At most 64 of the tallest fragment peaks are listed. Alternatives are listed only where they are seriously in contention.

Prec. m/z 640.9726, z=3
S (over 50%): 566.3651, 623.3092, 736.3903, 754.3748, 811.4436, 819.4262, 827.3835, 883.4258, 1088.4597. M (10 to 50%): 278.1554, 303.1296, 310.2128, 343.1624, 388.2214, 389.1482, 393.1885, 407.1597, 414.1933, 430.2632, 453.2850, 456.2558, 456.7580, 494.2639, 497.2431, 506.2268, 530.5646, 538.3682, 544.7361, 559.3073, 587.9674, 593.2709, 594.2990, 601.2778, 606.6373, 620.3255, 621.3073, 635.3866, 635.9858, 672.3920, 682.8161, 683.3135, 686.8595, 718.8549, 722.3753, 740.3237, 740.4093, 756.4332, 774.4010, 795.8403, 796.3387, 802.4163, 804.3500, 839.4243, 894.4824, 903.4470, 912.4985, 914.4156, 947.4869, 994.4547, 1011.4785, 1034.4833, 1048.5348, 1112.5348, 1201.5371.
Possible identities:
  TIVQDYIC[Propionamide]SPHAESMR: 99%
Modified residues: propionamide on C8; From protein: Ras-specific guanine nucleotide-releasing factor 2 (RASGRF2, O14827); Position in protein: 227-242; Observed mass: 1919.896 Da; Order not fixed by the main ion series: T1-V3, P10-H11, A12-E13, S14-R16
Peak assignments:
ion	m/z
internal VQD	343.1624
y3	393.1885
y7++	414.1933
internal VQDY	506.2268
y9++	544.7361
y5	593.2709
y10++	601.2778
y11++	682.8161
y12++	740.3237
y13-NH3++	795.8403
y13-NH3++ iso1	796.3387
y13++	804.3500
y7	827.3835
y8	914.4156
y9	1088.4597
y10	1201.5371
Another precursor seems to contribute: AGKPVIC[Propionamide]ATQM[Oxidation]LESM[Oxidation]IK, 3+, precursor 641.66. Ions: b5 453.2850, y4 494.2639, b6 566.3651, y5 623.3092, y6 736.3903, b7 740.4093, y7 883.4258, b9 912.4985, y8 1011.4785, y9 1112.5348

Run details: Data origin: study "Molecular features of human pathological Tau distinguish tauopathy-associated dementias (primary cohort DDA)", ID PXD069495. The origin of the sample is Homo sapiens. The sample: material: cerebral cortex; clinical group: chronic traumatic encephalopathy; extract: sarkosyl-insoluble fraction. The digestion used trypsin. Tandem mass spectra were obtained on timsTOF Pro.